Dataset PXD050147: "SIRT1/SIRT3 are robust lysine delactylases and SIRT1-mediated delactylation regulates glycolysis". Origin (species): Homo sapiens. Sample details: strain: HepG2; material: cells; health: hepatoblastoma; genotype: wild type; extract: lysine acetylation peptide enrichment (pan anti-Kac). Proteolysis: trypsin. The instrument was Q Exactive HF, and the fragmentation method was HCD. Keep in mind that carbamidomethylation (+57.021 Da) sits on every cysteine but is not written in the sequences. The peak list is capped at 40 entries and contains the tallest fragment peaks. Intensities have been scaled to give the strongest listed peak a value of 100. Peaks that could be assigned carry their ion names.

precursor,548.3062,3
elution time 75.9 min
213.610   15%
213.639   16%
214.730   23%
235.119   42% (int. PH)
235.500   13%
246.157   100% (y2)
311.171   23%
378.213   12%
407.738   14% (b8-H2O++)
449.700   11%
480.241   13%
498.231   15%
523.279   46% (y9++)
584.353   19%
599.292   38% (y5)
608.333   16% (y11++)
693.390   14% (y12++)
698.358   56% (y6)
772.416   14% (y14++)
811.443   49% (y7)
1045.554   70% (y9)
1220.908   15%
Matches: {"VGTK(ac)GIPHLVTHDAR": "very high, 99%"}
Mods: acetylation on K4
Molecular formula: C72H119N23O21
Mass error: +1.0 ppm
Bond coverage: 8 of 14
Cleavage: one end was not made by the enzyme